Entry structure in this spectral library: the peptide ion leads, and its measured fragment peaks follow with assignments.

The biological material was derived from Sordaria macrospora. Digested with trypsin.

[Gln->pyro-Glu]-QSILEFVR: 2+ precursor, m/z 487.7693
70.066 : 27,
72.081 : 18 [imm(V)],
82.124 : 10,
84.045 : 12 [a1+],
86.097 : 999 [imm(L/I)],
110.071 : 12,
120.081 : 17 [imm(F)],
126.487 : 14,
129.102 : 13,
175.119 : 185 [y1+],
199.070 : 17 [b2+],
199.181 : 21 [internal IL-CO],
215.139 : 46 [internal LE-CO],
227.175 : 18 [internal IL],
243.133 : 87 [internal LE],
251.347 : 12,
257.160 : 31 [y2-NH3+],
266.151 : 55,
274.186 : 105 [y2+],
277.117 : 11 [internal EF],
282.974 : 11,
284.161 : 46 [a3+],
294.145 : 51 [b3-H2O+],
312.156 : 57 [b3+],
390.200 : 13 [internal LEF],
397.246 : 45 [a4+],
404.229 : 20 [y3-NH3+],
410.051 : 13,
421.255 : 471 [y3+],
425.240 : 42 [b4+],
532.286 : 55 [y4-H2O+],
550.298 : 512 [y4+],
663.384 : 288 [y5+],
835.400 : 16,
940.433 : 13
Confidence: secure, 99%

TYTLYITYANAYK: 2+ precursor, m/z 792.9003
110.071 : 46,
120.081 : 84,
129.102 : 224 [y1-H2O+],
130.086 : 51 [y1-NH3+],
136.076 : 778 [imm(Y)],
147.112 : 114 [y1+],
169.134 : 51,
171.113 : 45,
175.119 : 58,
187.144 : 208 [internal TL-CO],
192.101 : 45,
197.129 : 52 [internal TL-H2O],
215.139 : 210 [internal TL],
237.123 : 999 [a2+],
247.107 : 55 [b2-H2O+],
249.160 : 491,
265.118 : 610 [b2+],
272.171 : 47,
277.154 : 206,
284.196 : 62,
310.176 : 94 [y2+],
333.182 : 52,
348.155 : 610 [b3-H2O+],
360.191 : 190,
366.166 : 381 [b3+],
378.202 : 180,
381.215 : 73 [y3+],
419.242 : 76,
433.244 : 79,
443.225 : 62,
461.240 : 259 [b4-H2O+],
478.228 : 57 [y4-NH3+],
479.245 : 56 [b4+],
495.255 : 222 [y4+],
497.289 : 88,
521.232 : 99,
566.295 : 210 [y5+],
624.302 : 100 [b5-H2O+],
645.336 : 354,
729.358 : 250 [y6+],
797.381 : 60,
808.399 : 215,
830.402 : 584 [y7+],
836.407 : 67,
937.442 : 198,
943.489 : 450 [y8+],
1000.982 : 46,
1051.514 : 126,
1056.488 : 97,
1065.543 : 123,
1089.521 : 46 [y9-NH3+],
1106.553 : 419 [y9+],
1107.556 : 448 [y9+ 13C],
1194.573 : 84,
1203.556 : 154,
1219.622 : 63 [y10+],
1220.641 : 205,
1320.673 : 70 [y11+],
1321.678 : 275,
1357.647 : 152,
1543.711 : 105,
1786.844 : 55,
1899.916 : 61,
2084.041 : 45
Confidence: secure, 99%